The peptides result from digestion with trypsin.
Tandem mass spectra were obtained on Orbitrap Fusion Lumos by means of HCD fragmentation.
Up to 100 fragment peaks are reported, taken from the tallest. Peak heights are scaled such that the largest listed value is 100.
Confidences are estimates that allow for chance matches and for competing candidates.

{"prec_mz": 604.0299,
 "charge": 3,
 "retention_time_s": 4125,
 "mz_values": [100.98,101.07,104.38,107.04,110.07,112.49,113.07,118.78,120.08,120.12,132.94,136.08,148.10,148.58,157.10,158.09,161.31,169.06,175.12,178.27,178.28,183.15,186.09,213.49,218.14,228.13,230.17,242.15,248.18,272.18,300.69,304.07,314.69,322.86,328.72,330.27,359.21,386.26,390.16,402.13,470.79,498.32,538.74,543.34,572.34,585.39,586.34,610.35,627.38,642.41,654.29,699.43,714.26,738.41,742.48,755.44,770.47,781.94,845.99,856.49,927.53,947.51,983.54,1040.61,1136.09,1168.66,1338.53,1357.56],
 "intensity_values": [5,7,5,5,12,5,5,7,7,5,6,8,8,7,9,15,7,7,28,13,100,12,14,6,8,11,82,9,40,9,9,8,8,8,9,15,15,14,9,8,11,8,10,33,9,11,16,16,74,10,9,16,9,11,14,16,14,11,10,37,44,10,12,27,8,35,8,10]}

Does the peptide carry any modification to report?
Yes. Modification(s): a TMT 6/10/11-plex tag on K3.

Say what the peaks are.
ion	m/z
imm(Q)	101.07
a2	158.09
b2-NH3	169.06
y1	175.12
b2	186.09
internal VGA	228.13
whole tag	230.17
internal GAL	242.15
b3++	272.18
b3	543.34
internal AK(+229.16)VG	585.39
y5-NH3	610.35
y5	627.38
b4	642.41
b5	699.43
y6-NH3	738.41
a6	742.48
y6	755.44
b6	770.47
y7	856.49
y8	927.53
y9	1040.61
y11	1168.66

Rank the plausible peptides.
{"NAK(+229.16)VGALATQPLLER": "confident"}